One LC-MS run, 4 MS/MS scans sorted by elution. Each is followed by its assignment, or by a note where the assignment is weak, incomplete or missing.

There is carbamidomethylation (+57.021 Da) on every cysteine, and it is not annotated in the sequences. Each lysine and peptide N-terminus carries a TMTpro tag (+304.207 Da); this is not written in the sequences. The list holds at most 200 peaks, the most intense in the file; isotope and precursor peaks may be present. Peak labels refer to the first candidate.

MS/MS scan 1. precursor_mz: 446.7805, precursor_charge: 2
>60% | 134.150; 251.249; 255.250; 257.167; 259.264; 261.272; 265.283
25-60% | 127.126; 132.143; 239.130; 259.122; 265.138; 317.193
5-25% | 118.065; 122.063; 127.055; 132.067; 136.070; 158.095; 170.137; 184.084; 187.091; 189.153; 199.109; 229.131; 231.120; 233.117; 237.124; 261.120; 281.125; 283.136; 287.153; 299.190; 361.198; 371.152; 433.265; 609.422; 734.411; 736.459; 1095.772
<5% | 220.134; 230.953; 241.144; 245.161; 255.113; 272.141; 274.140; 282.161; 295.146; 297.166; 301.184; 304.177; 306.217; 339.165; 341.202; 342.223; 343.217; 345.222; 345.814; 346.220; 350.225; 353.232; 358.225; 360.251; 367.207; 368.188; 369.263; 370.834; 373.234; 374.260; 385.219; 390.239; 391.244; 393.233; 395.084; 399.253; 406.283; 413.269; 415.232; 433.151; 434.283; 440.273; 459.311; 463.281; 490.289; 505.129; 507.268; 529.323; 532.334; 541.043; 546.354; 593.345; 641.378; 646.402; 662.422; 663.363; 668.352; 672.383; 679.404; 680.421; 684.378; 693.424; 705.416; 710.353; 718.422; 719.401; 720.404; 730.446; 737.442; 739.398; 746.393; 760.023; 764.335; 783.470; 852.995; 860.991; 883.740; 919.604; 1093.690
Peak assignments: -
First choice: none found

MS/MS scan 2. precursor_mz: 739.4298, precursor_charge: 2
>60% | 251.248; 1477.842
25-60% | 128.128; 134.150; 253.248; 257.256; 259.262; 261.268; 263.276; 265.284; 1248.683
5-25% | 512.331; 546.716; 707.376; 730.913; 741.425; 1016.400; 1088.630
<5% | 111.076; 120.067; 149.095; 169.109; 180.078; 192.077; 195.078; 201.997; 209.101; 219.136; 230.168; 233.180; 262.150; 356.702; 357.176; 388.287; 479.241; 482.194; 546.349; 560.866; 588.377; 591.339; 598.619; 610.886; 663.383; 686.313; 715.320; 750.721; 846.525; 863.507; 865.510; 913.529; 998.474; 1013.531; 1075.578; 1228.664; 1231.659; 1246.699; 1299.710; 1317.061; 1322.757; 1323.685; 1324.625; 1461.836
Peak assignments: -
First choice: unknown

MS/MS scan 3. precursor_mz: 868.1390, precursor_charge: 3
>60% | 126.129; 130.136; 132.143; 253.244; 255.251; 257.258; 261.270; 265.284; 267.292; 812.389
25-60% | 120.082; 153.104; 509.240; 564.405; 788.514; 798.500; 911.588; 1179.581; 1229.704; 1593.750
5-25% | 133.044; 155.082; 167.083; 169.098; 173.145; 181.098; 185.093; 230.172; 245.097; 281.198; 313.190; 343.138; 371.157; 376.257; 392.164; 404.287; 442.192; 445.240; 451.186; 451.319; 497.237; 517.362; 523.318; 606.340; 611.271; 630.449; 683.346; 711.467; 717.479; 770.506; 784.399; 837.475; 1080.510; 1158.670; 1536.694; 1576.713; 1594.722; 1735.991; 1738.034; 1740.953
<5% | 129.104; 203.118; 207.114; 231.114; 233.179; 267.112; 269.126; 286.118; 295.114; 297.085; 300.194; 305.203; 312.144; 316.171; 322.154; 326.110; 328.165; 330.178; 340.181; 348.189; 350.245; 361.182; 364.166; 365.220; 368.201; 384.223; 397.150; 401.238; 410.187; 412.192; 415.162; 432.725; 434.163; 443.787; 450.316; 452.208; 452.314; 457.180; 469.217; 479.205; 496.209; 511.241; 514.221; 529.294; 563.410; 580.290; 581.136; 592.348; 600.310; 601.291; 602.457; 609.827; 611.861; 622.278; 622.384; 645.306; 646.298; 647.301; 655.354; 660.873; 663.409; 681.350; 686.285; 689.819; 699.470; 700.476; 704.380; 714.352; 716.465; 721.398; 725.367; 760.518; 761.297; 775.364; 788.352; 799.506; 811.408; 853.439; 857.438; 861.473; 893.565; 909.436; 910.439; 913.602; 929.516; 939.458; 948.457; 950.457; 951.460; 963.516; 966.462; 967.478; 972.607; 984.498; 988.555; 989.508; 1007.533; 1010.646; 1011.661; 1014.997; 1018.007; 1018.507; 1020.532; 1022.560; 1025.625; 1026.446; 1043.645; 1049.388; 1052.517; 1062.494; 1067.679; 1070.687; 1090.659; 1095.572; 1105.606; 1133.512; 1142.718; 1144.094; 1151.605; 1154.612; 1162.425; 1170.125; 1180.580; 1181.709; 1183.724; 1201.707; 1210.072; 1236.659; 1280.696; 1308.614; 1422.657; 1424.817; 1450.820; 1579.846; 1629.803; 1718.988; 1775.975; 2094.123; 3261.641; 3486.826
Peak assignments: -
First choice: no confident match
Seems to contain ions of: AFCEPGNVENNGVLSFIK, charge 3, m/z 868.46; its peaks: 451.319: y1 | 523.318: b2 | 564.405: y2 | 683.346: b3 | 798.500: y4 | 812.389: b4 | 911.588: y5 | 966.462: b6 | 1067.679: y7 | 1080.510: b7 | 1179.581: b8 | 1308.614: b9 | 1422.657: b10

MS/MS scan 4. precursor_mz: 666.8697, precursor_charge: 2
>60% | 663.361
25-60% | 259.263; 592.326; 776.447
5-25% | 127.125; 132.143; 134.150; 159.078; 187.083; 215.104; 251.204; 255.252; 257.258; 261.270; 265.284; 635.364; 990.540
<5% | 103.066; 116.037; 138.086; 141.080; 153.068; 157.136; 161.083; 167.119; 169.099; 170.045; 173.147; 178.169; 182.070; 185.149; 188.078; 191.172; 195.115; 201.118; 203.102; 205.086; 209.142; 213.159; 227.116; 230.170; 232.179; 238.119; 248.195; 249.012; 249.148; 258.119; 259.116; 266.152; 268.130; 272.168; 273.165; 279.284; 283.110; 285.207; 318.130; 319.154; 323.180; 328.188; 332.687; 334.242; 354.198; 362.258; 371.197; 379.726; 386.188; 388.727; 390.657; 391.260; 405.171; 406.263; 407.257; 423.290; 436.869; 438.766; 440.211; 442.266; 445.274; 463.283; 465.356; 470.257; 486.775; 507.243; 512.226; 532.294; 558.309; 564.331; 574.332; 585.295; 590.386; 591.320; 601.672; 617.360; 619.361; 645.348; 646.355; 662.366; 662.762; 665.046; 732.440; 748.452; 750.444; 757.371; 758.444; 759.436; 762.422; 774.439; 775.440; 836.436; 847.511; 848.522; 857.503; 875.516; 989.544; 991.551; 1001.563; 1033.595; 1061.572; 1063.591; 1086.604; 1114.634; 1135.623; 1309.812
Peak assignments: -
First choice: no reliable match

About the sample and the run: Sample source (organism): Cricetulus griseus. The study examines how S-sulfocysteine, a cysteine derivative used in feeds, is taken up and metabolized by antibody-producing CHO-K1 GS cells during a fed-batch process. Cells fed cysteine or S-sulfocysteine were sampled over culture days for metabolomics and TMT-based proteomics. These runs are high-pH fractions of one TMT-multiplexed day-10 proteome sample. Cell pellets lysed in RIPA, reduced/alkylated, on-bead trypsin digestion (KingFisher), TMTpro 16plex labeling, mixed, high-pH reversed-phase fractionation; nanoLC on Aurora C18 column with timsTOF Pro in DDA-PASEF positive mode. Experimental condition: run type: fraction series; strain: CHO-K1 GS; material: cells; extract: tryptic peptides, high pH reversed-phase fraction; fraction: fraction 3. Proteins were cut into peptides with trypsin. Data were collected on timsTOF Pro.